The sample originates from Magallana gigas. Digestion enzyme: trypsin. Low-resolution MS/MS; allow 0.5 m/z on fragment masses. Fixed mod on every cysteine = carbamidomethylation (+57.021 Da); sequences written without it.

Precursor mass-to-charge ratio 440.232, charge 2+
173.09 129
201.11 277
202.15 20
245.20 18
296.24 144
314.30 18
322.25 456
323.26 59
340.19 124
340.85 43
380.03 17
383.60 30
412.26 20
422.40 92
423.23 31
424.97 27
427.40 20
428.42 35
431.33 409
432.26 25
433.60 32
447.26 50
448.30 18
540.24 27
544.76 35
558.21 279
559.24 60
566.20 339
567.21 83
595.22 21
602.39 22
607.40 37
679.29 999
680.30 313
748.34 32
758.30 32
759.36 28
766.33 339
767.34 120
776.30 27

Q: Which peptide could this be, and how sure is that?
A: ISLEDFR - 0.95

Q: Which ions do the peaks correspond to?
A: 173.09 a2, 201.11 b2, 296.24 b3-H2O, 322.25 y2, 340.19 y5^2+, 383.60 y6^2+, 431.33 precursor-H2O^2+, 540.24 b5-H2O, 558.21 b5, 559.24 b5 isotope, 566.20 y4, 567.21 y4 isotope, 679.29 y5, 680.30 y5 isotope, 748.34 y6-H2O, 766.33 y6, 767.34 y6 isotope